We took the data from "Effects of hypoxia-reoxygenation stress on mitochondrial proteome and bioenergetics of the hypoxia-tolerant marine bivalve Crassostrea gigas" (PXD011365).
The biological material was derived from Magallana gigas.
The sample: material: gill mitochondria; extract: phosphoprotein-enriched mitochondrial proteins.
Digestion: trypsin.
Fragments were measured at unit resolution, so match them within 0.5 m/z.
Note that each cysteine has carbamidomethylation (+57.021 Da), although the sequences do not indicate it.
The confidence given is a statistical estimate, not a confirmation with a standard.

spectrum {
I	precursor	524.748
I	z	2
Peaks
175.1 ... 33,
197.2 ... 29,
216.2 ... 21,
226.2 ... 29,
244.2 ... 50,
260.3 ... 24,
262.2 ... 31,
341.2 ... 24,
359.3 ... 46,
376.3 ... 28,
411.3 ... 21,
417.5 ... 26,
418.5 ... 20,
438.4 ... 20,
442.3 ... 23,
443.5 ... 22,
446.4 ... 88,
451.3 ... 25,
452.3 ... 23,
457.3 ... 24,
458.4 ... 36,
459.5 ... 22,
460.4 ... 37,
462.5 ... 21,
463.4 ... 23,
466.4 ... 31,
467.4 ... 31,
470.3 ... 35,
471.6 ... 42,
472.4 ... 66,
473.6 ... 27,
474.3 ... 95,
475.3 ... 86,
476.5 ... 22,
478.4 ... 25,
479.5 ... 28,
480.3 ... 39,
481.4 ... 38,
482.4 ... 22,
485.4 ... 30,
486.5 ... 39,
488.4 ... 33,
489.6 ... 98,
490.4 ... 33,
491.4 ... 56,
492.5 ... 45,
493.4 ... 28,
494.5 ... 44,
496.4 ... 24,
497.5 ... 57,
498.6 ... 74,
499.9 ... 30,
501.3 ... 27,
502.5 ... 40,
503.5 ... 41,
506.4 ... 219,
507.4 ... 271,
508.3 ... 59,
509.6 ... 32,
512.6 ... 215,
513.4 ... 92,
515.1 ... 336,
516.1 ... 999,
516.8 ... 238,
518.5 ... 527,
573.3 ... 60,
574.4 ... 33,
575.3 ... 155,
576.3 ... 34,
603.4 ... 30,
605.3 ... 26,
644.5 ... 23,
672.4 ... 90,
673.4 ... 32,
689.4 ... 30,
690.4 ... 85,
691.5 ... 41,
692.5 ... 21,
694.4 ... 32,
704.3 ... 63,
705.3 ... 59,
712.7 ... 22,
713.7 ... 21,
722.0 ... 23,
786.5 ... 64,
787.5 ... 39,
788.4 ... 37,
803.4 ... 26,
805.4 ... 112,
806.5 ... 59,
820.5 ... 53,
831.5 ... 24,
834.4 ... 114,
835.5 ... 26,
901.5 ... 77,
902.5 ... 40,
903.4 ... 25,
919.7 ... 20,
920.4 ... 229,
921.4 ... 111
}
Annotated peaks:
mz,ion
175.1,y(1)
446.4,y(4)
575.3,y(5)
690.4,y(6)
805.4,y(7)
920.4,y(8)
244.2,b(2)
474.3,b(4)
603.4,b(5)
226.2,b(2)-18
216.2,a(2)
672.4,y(6)-18 or b(6)-18
516.1,precursor-18^2
576.3,y(5) iso1
691.5,y(6) iso1
806.5,y(7) iso1
921.4,y(8) iso1
Candidate peptides:
#1 KDDDESALR, probability 99%
Elemental formula: C41H69N13O19; Matched intensity: 33%; Backbone bonds with an ion: 6 of 8; Neutral mass: 1047.481 Da; Residues the ladder does not order: S6-L8